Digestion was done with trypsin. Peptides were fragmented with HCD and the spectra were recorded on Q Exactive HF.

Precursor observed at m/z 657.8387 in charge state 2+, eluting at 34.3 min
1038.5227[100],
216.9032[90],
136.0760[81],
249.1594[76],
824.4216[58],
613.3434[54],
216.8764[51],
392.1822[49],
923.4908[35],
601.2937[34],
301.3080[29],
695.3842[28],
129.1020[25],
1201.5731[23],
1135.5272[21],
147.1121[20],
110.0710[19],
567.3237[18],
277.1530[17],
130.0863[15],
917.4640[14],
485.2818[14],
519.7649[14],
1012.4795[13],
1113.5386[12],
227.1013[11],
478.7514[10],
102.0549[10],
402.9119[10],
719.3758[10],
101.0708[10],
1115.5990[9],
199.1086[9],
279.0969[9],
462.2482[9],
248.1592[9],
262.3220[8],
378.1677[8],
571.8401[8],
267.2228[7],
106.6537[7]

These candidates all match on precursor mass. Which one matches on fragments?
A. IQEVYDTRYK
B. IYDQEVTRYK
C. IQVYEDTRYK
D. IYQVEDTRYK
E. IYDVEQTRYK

E fits best. The counts of b and y ions that match are 4 for A, 10 for B, 4 for C, 7 for D and 12 for E.

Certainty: 99%
Fragment assignments:
y1	147.1121
y4	567.3237
y5	695.3842
y6	824.4216
y7	923.4908
y7++	462.2482
y8	1038.5227
y8++	519.7649
y9	1201.5731
y9++	601.2937
b2	277.1530
b3	392.1822
y1-H2O	129.1020
y1-NH3	130.0863
a2	249.1594
int YD	279.0969
int YDV	378.1677
immonium Q	101.0708
immonium E	102.0549
immonium Y	136.0760